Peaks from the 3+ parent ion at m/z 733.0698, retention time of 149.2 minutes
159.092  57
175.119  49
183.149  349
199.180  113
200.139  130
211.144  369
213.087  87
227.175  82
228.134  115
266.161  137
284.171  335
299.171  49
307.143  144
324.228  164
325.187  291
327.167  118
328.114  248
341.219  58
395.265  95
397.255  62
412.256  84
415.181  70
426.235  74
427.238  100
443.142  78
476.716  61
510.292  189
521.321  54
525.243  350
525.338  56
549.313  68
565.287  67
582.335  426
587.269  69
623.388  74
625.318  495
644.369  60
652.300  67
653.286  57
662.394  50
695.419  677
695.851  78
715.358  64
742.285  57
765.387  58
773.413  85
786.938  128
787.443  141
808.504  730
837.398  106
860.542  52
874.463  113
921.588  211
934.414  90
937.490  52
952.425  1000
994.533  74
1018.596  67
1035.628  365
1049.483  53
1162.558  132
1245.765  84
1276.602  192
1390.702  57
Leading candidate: PLLADDPDDPLNIIIANIHK (confidence 99%)
Modifications: none
Chemical formula: C99H161N25O31
Theoretical neutral mass: 2196.1790 Da
Cleavages seen: 15 of 19
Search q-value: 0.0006
Order taken from the database: P1-L2, P7-D8, A16-N17, H19-K20
Assignments:
159.092  57 (?)
175.119  49 (?)
183.149  349 (a2)
199.180  113 (internal-LL-CO)
200.139  130 (internal-LN-CO)
211.144  369 (b2)
213.087  87 (internal-DP)
227.175  82 (internal-LL)
228.134  115 (internal-LN)
266.161  137 (y2-H2O)
284.171  335 (y2)
299.171  49 (internal-IAN)
307.143  144 (?)
324.228  164 (b3)
325.187  291 (internal-PLN)
327.167  118 (?)
328.114  248 (internal-DDP)
341.219  58 (internal-LNI)
395.265  95 (b4)
397.255  62 (y3)
412.256  84 (internal-IIAN)
415.181  70 (internal-LADD)
426.235  74 (?)
427.238  100 (?)
443.142  78 (internal-DDPD)
476.716  61 (?)
510.292  189 (b5)
521.321  54 (?)
525.243  350 (?)
525.338  56 (?)
549.313  68 (?)
565.287  67 (?)
582.335  426 (y5)
587.269  69 (?)
623.388  74 (y11++)
625.318  495 (b6)
644.369  60 (?)
652.300  67 (?)
653.286  57 (?)
662.394  50 (?)
695.419  677 (y6)
695.851  78 (?)
715.358  64 (?)
742.285  57 (?)
765.387  58 (?)
773.413  85 (?)
786.938  128 (y14++)
787.443  141 (y14++ isotope)
808.504  730 (y7)
837.398  106 (b8)
860.542  52 (?)
874.463  113 (?)
921.588  211 (y8)
934.414  90 (b9-H2O)
937.490  52 (y17++)
952.425  1000 (b9)
994.533  74 (?)
1018.596  67 (y9-NH3)
1035.628  365 (y9)
1049.483  53 (b10)
1162.558  132 (b11)
1245.765  84 (y11)
1276.602  192 (b12)
1390.702  57 (?)

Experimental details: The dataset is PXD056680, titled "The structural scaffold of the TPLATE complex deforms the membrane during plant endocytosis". The sample material stems from Arabidopsis thaliana. The study determines the structure and flexibility of the plant TPLATE endocytic complex by integrative structural approaches including crosslinking mass spectrometry. For digestion, trypsin was used.